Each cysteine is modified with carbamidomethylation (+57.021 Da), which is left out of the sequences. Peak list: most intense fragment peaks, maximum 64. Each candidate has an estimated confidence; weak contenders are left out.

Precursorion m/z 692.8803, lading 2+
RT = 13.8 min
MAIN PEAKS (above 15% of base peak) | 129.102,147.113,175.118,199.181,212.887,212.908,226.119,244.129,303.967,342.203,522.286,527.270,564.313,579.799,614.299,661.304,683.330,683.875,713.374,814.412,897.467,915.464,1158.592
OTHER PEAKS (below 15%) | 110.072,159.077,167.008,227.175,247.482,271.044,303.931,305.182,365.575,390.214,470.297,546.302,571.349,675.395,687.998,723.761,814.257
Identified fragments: [(175.118, "y1"), (390.214, "y3"), (527.270, "y4"), (614.299, "y5"), (713.374, "y6"), (814.412, "y7"), (915.464, "y8"), (522.286, "y9 2+"), (1158.592, "y10"), (579.799, "y10 2+"), (227.175, "b2"), (342.203, "b3"), (470.297, "b4"), (571.349, "b5"), (897.467, "y8-H2O"), (546.302, "b10-H2O 2+"), (199.181, "a2"), (683.875, "parent-H2O 2+"), (244.129, "internal DK"), (110.072, "H immonium")]
Proposed peptides: {"LLDKTTVSHNTR": "99%"}
Mods: none
Formula: C58H101N19O20
Theoretical neutral mass: 1383.7470 Da
Bonds covered: 9 of 11

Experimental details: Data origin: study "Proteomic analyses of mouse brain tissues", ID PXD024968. The biological source of the sample is Mus musculus. The protease here was trypsin. Instrument and fragmentation method: Q Exactive HF, HCD.